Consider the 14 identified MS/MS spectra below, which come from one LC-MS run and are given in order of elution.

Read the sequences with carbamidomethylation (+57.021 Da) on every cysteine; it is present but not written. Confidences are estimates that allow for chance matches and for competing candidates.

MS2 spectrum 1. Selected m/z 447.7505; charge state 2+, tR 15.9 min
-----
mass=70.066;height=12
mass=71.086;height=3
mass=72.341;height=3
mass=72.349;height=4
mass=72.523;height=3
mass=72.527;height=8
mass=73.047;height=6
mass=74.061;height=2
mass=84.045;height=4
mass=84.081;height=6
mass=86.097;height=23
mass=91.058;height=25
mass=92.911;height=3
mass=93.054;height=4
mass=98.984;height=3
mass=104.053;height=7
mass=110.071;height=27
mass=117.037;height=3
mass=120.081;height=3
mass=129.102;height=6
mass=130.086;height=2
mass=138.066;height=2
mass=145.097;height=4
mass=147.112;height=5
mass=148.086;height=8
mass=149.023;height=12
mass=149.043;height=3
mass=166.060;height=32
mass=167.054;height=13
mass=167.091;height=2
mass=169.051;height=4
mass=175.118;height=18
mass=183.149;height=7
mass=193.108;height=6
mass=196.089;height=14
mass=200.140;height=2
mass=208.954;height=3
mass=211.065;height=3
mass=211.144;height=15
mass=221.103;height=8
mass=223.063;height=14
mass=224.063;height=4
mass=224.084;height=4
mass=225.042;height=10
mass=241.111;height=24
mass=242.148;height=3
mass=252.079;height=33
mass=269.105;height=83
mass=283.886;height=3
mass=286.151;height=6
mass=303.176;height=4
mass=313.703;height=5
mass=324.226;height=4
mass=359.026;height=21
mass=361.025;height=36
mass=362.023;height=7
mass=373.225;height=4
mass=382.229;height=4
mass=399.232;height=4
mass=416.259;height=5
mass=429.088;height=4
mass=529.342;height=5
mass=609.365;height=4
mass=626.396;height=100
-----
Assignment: MHPLIQR - 0.99
Precursor mass error: -4.6 ppm; Precursor neutral mass: 893.486 Da
Ions assigned: 175.12 is y1 +R | 303.18 is y2 +Q | 416.26 is y3 +I | 529.34 is y4 +L | 626.40 is y5 +P | 313.70 is y5^2 | 382.23 is y6^2 +H | 269.11 is b2 +MH | 286.15 is y2-NH3 | 399.23 is y3-NH3 | 609.37 is y5-NH3 | 241.11 is a2 | 183.15 is int. PL-CO | 211.14 is int. PL | 242.15 is int. IQ | 324.23 is int. PLI | 70.07 is imm P | 84.05 is imm Q-NH3 | 86.10 is imm L/I | 104.05 is imm M | 110.07 is imm H

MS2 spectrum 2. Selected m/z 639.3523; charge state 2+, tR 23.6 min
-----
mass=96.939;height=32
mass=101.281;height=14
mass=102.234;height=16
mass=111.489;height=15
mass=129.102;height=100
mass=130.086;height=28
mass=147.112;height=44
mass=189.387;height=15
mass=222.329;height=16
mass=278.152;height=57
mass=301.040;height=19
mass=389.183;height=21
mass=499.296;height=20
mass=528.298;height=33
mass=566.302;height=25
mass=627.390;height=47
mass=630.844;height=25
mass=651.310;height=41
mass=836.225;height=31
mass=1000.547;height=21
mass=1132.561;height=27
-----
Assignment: RTLQKPFEMK - 0.90
Precursor mass error: -4.8 ppm; Precursor neutral mass: 1276.690 Da
Ions assigned: 147.11 is y1 +K | 278.15 is y2 +M | 651.31 is y5 +PFE | 499.30 is b4 | 627.39 is b5 +K | 1000.55 is b8 +PFE | 566.30 is b9^2 +M | 129.10 is y1-H2O | 130.09 is y1-NH3 | 389.18 is y3-H2O | 630.84 is p-NH3^2

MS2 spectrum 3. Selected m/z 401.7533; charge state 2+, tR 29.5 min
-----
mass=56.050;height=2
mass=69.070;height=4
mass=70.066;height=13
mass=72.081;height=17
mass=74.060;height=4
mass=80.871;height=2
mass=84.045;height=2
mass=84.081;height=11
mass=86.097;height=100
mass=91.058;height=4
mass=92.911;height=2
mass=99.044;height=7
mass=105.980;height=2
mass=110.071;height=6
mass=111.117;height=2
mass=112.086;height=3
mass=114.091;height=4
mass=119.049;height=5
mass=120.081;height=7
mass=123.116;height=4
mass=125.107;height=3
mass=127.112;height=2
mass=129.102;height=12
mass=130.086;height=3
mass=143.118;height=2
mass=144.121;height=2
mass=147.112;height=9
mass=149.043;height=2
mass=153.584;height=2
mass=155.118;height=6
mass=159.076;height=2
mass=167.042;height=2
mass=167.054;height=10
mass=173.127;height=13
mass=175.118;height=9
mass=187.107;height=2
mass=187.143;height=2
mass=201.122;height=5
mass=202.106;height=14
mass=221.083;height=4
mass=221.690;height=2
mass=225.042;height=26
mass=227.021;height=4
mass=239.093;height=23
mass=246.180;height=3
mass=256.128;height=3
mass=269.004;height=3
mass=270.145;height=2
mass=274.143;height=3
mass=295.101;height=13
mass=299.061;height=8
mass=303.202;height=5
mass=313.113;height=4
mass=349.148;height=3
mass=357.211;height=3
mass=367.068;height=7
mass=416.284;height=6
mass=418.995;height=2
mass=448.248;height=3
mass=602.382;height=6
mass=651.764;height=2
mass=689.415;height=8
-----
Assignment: LSSVLGVK - 0.99
Precursor mass error: -4.9 ppm; Precursor neutral mass: 801.492 Da
Ions assigned: 147.11 is y1 +K | 246.18 is y2 +V | 303.20 is y3 +G | 416.28 is y4 +L | 602.38 is y6 +SV | 689.42 is y7 +S | 201.12 is b2 +LS | 129.10 is y1-H2O | 130.09 is y1-NH3 | 270.15 is b3-H2O | 173.13 is a2 | 357.21 is int. SVLG | 72.08 is imm V | 84.08 is imm K-NH3 | 86.10 is imm L/I

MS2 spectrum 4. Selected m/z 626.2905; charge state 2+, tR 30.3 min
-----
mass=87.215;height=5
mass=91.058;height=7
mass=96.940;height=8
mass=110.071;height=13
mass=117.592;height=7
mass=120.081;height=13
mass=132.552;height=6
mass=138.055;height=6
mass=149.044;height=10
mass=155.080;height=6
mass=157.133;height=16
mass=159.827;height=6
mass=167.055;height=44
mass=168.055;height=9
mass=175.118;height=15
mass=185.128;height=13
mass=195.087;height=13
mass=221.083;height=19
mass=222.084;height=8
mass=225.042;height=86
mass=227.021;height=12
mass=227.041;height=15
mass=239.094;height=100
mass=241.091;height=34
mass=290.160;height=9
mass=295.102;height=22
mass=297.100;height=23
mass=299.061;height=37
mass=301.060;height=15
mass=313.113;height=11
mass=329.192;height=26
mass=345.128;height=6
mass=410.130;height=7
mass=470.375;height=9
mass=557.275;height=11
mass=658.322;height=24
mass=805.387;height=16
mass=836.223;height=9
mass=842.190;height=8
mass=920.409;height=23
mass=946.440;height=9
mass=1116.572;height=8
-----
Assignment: LAM[+15.9949]DFTNNPGR - 0.99
Precursor mass error: -3.9 ppm; Precursor neutral mass: 1250.566 Da
Ions assigned: 175.12 is y1 +R | 329.19 is y3 +PG | 557.28 is y5 +NN | 658.32 is y6 +T | 805.39 is y7 +F | 920.41 is y8 +D | 185.13 is b2 +LA | 157.13 is a2 | 120.08 is imm F

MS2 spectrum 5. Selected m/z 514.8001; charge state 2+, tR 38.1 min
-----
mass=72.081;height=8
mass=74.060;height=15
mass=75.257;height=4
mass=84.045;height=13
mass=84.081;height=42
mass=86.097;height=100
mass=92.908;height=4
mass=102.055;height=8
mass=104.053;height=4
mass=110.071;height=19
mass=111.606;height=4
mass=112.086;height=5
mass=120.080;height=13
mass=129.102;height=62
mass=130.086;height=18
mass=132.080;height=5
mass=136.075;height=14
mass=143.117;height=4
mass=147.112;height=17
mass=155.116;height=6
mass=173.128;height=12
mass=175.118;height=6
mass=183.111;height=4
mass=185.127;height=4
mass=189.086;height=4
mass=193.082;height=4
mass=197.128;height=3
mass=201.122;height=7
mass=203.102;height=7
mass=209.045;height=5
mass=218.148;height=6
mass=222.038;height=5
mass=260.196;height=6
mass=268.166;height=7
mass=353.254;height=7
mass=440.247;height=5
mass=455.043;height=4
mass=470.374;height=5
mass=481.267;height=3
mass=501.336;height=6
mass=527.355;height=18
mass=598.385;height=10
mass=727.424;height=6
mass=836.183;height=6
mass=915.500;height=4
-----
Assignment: LSTEAPGLIK - 0.99
Precursor mass error: -5.5 ppm; Precursor neutral mass: 1027.586 Da
Ions assigned: 147.11 is y1 +K | 260.20 is y2 +I | 527.36 is y5 +PGL | 598.39 is y6 +A | 727.42 is y7 +E | 915.50 is y9 +ST | 201.12 is b2 +LS | 129.10 is y1-H2O | 130.09 is y1-NH3 | 183.11 is b2-H2O | 173.13 is a2 | 268.17 is int. PGL | 74.06 is imm T | 84.05 is imm E-H2O | 84.08 is imm K-NH3 | 86.10 is imm L/I | 102.06 is imm E

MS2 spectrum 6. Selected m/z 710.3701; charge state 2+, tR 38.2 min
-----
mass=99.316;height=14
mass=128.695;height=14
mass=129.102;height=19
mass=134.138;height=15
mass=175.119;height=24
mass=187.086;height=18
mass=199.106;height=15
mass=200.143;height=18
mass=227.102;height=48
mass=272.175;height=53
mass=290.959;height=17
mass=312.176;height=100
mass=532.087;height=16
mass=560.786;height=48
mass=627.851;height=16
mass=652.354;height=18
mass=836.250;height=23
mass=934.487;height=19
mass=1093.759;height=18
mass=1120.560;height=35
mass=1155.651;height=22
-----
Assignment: WIPELEKPDHR - 0.90
Precursor mass error: -3.5 ppm; Precursor neutral mass: 1418.726 Da
Ions assigned: 175.12 is y1 +R | 312.18 is y2 +H | 652.35 is y5 +KPD | 1120.56 is y9 | 560.79 is y9^2 | 272.18 is a2 | 199.11 is int. PE-CO | 227.10 is int. PE

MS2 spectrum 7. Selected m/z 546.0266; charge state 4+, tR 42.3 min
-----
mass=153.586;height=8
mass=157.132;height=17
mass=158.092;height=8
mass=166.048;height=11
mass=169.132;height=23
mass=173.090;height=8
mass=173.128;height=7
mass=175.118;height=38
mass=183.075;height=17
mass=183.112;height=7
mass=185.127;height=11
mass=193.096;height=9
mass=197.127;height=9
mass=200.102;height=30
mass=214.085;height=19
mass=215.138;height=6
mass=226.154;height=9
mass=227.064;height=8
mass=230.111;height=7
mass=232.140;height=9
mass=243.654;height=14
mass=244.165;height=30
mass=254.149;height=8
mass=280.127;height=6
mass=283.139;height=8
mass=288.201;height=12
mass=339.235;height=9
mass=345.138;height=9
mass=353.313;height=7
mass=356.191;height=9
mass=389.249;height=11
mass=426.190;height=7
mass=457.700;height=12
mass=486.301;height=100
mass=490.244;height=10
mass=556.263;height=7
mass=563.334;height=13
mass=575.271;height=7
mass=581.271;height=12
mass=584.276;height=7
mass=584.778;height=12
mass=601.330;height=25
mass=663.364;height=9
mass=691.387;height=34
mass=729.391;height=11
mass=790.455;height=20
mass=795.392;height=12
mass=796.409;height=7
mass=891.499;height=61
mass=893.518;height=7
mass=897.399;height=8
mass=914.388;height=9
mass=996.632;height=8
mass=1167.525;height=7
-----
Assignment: KCHLNTCPVGIATQDPTLR - 0.99
Precursor mass error: -2.6 ppm; Precursor neutral mass: 2180.077 Da
Ions assigned: 175.12 is y1 +R | 288.20 is y2 +L | 389.25 is y3 +T | 486.30 is y4 +P | 243.65 is y4^2 | 601.33 is y5 +D | 729.39 is y6 +Q | 426.19 is b3 +KCH | 914.39 is b7 | 457.70 is b7^2 | 1167.53 is b10 +PVG | 584.28 is b10^2 | 158.09 is y1-NH3 | 356.19 is y6-H2O^2 | 575.27 is b10-H2O^2 | 254.15 is int. PVG | 345.14 is int. TQD

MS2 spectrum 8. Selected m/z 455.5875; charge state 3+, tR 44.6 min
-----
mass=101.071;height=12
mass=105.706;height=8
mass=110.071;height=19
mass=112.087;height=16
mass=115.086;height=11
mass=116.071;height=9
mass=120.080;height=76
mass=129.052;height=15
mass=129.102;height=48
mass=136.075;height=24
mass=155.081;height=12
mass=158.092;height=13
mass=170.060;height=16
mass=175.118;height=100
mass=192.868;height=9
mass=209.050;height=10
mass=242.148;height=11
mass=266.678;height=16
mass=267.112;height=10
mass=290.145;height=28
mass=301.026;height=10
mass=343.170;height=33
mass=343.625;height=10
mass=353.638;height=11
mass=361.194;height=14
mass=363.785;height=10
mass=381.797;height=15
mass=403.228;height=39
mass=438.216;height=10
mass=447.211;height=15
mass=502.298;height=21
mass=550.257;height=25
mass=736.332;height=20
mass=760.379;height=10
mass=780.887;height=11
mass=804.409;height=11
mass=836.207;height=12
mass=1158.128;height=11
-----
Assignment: LKSYLSGNVLDR - 0.90
Precursor mass error: -3.9 ppm; Precursor neutral mass: 1363.741 Da
Ions assigned: 175.12 is y1 +R | 290.15 is y2 +D | 403.23 is y3 +L | 502.30 is y4 +V | 158.09 is y1-NH3 | 112.09 is imm R-NH3 | 136.08 is imm Y

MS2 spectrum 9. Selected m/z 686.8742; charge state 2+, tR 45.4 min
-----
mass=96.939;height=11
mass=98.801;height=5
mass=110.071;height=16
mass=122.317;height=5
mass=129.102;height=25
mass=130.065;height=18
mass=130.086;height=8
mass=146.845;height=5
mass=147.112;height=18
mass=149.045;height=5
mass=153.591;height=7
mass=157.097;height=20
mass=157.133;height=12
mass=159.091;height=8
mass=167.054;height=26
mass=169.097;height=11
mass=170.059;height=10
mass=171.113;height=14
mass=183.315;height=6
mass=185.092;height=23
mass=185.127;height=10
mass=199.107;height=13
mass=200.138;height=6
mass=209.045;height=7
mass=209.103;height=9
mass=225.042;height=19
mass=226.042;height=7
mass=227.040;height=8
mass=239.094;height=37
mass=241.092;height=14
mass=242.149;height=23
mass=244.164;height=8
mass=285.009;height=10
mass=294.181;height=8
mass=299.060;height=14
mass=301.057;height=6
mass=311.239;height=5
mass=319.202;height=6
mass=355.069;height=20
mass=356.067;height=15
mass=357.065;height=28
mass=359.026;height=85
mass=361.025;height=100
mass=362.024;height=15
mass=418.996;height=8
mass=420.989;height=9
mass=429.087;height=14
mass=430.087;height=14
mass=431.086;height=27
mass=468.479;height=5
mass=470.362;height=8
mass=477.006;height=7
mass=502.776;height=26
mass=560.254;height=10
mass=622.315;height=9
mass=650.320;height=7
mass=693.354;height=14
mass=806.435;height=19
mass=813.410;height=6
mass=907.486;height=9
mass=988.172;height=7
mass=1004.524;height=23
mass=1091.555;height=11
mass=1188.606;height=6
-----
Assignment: IAPSPTLAMTATAK - 0.90
Precursor mass error: -6.8 ppm; Precursor neutral mass: 1371.734 Da
Ions assigned: 147.11 is y1 +K | 319.20 is y3 +TA | 622.32 is y6 +MTA | 693.35 is y7 +A | 806.44 is y8 +L | 907.49 is y9 +T | 1004.52 is y10 +P | 502.78 is y10^2 | 1091.56 is y11 +S | 1188.61 is y12 +P | 185.13 is b2 +IA | 129.10 is y1-H2O | 130.09 is y1-NH3 | 200.14 is y2-H2O | 157.13 is a2

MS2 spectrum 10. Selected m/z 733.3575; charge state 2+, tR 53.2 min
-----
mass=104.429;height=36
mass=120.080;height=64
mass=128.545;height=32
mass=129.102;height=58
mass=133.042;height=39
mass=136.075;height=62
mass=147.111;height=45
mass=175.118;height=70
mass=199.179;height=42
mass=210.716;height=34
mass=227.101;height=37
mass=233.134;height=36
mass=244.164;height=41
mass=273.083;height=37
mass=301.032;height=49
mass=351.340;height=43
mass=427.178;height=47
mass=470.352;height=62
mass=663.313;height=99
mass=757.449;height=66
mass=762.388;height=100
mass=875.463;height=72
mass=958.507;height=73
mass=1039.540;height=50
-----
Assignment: QSDLM[+15.9949]IVAGTVCR - 0.90
Precursor mass error: -4.1 ppm; Precursor neutral mass: 1464.700 Da
Ions assigned: 175.12 is y1 +R | 663.31 is y6 | 762.39 is y7 +V | 875.46 is y8 +I | 958.51 is y9-CH4SO | 427.18 is b4-NH3 | 133.04 is imm C(cam)

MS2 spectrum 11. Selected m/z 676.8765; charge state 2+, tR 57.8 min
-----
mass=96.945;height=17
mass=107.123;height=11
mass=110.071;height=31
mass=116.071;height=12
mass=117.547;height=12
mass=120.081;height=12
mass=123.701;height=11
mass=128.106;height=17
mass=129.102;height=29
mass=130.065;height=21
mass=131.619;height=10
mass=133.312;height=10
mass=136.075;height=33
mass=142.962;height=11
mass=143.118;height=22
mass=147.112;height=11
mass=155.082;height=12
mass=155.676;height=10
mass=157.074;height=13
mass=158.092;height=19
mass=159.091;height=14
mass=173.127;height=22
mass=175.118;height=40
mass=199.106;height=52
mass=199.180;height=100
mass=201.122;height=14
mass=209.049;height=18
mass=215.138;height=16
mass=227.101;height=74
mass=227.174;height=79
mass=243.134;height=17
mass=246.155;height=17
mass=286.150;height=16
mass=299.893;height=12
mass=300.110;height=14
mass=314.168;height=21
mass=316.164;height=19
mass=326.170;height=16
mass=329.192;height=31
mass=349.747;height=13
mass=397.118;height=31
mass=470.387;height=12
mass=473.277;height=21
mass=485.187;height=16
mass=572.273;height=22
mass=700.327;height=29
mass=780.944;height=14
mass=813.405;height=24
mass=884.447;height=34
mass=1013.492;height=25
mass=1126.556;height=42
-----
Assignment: IIIEALQQDGRP - 0.99
Precursor mass error: -5.6 ppm; Precursor neutral mass: 1351.738 Da
Ions assigned: 116.07 is y1 +P | 329.19 is y3 +GR | 572.27 is y5 +QD | 700.33 is y6 +Q | 813.41 is y7 +L | 884.45 is y8 +A | 1013.49 is y9 +E | 1126.56 is y10 +I | 227.17 is b2 +II | 199.18 is a2 | 314.17 is int. IEA

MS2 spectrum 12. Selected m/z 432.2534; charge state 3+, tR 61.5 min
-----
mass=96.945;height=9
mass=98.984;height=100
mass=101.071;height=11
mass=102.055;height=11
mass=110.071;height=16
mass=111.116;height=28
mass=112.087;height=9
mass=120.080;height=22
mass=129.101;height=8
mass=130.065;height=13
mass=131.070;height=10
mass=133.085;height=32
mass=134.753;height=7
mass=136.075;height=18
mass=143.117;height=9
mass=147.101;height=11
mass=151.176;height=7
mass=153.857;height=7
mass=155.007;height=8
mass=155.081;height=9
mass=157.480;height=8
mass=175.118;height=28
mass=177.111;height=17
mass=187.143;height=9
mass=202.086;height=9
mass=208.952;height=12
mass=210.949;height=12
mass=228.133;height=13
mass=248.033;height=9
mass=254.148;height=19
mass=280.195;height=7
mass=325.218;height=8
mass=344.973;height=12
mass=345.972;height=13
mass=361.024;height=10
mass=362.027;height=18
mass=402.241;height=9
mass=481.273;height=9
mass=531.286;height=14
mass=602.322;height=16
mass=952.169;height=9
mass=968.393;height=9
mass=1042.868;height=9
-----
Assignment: VQPGVVLAELNR - 0.90
Precursor mass error: -1.6 ppm; Precursor neutral mass: 1293.738 Da
Ions assigned: 175.12 is y1 +R | 402.24 is y3 +LN | 531.29 is y4 +E | 602.32 is y5 +A | 228.13 is b2 +VQ | 481.27 is b5 +PGV | 101.07 is imm Q | 102.06 is imm E | 112.09 is imm R-NH3

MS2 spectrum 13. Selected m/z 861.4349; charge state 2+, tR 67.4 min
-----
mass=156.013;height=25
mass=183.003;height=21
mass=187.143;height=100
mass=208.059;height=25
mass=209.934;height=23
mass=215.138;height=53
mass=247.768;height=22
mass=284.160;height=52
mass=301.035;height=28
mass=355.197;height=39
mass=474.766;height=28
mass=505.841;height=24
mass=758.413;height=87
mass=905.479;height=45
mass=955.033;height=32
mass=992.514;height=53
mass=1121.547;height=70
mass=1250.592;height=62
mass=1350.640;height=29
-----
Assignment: TLSAVEESFGPTGTLGR - 0.90
Precursor mass error: -4.6 ppm; Precursor neutral mass: 1720.855 Da
Ions assigned: 758.41 is y8 | 905.48 is y9 +F | 992.51 is y10 +S | 1121.55 is y11 +E | 1250.59 is y12 +E | 215.14 is b2 +TL | 284.16 is b3-H2O | 355.20 is b4-H2O | 187.14 is a2

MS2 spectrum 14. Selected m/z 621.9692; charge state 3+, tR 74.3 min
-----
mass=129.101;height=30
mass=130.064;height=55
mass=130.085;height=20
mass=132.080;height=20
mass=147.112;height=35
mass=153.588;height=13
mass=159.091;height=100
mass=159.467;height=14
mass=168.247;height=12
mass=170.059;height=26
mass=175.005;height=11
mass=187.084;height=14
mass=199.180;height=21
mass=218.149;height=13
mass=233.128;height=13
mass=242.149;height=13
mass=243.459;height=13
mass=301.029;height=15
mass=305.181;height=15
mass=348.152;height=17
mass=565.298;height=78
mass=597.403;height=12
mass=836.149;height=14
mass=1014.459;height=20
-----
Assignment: WNDDRIDVWVPYSAK - 0.90
Precursor mass error: -5.0 ppm; Precursor neutral mass: 1862.886 Da
Ions assigned: 147.11 is y1 +K | 218.15 is y2 +A | 305.18 is y3 +S | 565.30 is y5 +PY | 1014.46 is b8 | 129.10 is y1-H2O | 130.09 is y1-NH3 | 348.15 is int. PYS | 159.09 is imm W

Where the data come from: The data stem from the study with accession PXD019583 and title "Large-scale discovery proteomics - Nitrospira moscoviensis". The biological material was derived from Nitrospira moscoviensis. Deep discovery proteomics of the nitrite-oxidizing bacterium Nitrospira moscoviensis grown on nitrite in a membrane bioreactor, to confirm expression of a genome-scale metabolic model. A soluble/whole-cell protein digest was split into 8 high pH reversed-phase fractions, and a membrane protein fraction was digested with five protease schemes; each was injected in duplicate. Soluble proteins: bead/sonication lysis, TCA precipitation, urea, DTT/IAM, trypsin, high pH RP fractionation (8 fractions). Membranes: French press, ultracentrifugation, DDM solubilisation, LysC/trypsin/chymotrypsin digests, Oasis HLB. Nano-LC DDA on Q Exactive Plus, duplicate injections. The sample: run type: fraction series; strain: M-1; genome: NZ_CP011801.1; material: cells; medium: NOB mineral salts medium with nitrite; setting: membrane bioreactor, steady state; extract: soluble protein fraction, high pH reversed-phase fractionated; fraction: high pH fraction 5. The peptides come from proteins digested with trypsin.